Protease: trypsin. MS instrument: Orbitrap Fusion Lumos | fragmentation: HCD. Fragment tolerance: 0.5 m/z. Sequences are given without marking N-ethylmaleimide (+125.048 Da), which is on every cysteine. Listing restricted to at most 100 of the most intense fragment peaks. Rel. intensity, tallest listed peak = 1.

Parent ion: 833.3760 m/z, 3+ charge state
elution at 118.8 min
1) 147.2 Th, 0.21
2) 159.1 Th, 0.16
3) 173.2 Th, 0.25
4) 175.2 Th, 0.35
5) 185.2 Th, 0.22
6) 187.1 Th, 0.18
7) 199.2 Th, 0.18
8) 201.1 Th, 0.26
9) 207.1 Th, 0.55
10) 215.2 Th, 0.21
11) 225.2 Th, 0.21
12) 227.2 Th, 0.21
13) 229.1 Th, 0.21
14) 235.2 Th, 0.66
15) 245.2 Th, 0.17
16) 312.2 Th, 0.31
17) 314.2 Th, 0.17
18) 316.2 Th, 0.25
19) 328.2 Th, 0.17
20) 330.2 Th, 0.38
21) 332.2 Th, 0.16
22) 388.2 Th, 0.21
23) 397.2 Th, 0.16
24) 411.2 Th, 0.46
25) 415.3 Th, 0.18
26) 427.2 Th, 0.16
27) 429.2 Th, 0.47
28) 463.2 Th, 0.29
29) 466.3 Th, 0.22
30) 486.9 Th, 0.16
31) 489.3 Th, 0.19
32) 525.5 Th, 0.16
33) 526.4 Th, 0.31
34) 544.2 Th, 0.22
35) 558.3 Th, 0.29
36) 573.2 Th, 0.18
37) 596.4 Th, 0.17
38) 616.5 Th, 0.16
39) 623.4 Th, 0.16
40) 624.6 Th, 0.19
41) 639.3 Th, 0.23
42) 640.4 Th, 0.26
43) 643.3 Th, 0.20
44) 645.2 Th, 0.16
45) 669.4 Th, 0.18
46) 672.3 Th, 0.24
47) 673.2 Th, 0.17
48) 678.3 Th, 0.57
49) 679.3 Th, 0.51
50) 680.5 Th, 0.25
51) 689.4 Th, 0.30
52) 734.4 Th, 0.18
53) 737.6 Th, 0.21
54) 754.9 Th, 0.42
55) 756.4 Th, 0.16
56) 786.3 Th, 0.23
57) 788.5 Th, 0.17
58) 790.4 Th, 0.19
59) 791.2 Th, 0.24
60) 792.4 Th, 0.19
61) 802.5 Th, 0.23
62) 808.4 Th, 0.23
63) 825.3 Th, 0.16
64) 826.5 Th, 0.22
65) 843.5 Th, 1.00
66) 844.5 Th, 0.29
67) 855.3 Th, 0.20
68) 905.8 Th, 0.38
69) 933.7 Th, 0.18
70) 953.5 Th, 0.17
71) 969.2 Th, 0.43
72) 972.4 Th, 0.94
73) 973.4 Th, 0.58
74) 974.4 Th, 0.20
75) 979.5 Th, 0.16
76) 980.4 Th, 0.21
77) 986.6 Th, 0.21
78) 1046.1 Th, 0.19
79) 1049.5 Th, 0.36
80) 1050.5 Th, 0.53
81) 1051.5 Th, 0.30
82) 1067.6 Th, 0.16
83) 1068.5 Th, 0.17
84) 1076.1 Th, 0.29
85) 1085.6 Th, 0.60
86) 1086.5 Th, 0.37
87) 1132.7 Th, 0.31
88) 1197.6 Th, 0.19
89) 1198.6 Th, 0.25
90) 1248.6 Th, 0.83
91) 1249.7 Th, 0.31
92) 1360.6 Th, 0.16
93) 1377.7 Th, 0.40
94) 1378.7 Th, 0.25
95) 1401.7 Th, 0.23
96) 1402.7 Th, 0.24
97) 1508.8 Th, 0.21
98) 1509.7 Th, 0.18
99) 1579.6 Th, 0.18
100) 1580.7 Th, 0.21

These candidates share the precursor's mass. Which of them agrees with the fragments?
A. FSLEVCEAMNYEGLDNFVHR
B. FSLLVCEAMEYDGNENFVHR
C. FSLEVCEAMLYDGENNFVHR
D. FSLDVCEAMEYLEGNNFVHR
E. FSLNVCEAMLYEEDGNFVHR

Pick D, FSLDVCEAMEYLEGNNFVHR. For the b and y ions, the match counts are 12 for A, 14 for B, 14 for C, 24 for D and 19 for E.

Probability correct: 0.99
Labelled peaks:
175.2  y1
207.1  a2
235.2  b2
312.2  y2
330.2  b3-H2O
411.2  y3
463.2  b4
558.3  y4
672.3  y5
689.4  y11++
754.9  y12++
786.3  y6
790.4  b6 or y13++
843.5  y7
844.5  y7 iso1
855.3  y14++
969.2  y15++
972.4  y8
973.4  y8 iso1
1076.1  y17++
1085.6  y9
1086.5  y9 iso1
1132.7  y18++
1248.6  y10
1249.7  y10 iso1
1360.6  y11-NH3
1377.7  y11
1378.7  y11 iso1
1508.8  y12
1509.7  y12 iso1
1579.6  y13
1580.7  y13 iso1